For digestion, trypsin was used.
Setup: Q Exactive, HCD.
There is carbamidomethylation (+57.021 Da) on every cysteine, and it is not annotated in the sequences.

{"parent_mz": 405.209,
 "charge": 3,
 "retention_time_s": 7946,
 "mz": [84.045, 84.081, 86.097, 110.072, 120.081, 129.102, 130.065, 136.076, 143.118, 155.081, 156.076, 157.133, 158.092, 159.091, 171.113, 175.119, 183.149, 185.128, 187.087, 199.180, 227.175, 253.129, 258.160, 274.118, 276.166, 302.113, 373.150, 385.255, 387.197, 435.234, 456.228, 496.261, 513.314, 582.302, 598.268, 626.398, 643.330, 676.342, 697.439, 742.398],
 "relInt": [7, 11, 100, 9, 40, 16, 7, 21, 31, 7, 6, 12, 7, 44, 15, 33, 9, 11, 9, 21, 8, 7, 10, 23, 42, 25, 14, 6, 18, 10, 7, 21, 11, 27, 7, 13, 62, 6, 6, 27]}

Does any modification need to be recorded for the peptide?
No modifications to list.

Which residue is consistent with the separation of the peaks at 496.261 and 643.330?
Taking the difference yields 147.069, in agreement with phenylalanine (F), residue mass 147.068.

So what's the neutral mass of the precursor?
A neutral mass of 1212.605 Da follows from (m/z − 1.00728) × 3.

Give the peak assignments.
- 156.076: y1 +H
- 253.129: y2 +P
- 496.261: y4 +SR
- 643.330: y5 +F
- 742.398: y6 +V
- 171.113: b2 +VA
- 456.228: y7-17^2
- 143.118: a2
- 373.150: internal ADW
- 110.072: Imm-H
- 120.081: Imm-F
- 159.091: Imm-W

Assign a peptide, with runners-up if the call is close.
VADWVFSRPH, 99%